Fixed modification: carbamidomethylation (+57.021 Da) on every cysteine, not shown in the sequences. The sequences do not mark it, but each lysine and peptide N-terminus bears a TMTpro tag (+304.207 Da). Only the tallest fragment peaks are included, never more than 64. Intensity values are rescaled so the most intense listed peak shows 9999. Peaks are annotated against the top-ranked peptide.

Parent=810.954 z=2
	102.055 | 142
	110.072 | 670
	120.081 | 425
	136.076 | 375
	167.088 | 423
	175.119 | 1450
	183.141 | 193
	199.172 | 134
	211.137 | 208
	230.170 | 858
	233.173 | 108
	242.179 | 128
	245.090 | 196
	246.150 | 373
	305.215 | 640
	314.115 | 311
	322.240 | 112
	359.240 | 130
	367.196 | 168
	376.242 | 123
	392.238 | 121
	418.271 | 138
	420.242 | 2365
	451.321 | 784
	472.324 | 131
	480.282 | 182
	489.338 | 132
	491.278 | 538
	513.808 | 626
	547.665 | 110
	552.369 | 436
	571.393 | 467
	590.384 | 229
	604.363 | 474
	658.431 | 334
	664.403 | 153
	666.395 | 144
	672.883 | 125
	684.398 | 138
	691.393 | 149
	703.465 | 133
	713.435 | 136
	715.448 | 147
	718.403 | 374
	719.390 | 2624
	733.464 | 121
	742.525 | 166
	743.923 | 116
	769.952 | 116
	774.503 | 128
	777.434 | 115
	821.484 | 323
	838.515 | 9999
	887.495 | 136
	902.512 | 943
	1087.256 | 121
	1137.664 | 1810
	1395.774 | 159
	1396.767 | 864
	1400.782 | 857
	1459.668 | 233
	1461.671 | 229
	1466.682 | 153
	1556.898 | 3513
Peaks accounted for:
  175.119 y1
  305.215 tag ion
  359.240 y3
  420.242 b1
  472.324 y4
  491.278 b2
  571.393 y5
  604.363 b3
  658.431 y6
  691.393 a4
  719.390 b4
  838.515 y8-CH4SO
  902.512 y8
  1137.664 y11-CH4SO
Call: N[Deamidated]ALDPM[Oxidation]SVLLAR
Reliability: 90%
Also possible: N[Deamidated]ALDP[Oxidation]MSVLLAR (5%)
The fragments leave the site open.
Mods: deamidation on N1 and oxidation on M6
Chemical formula: C64[13C]7H122N16[15N]2O22S
Theoretical neutral mass: 1619.8877 Da
Matched intensity: 57%
Bonds covered: 9 of 11
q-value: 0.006
Species: Homo sapiens
Neutral mass: 1619.893 Da
Residues the ladder does not order: P5-M6, L10-A11

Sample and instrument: The sample was taken from Homo sapiens. Proteins were proteolysed with trypsin.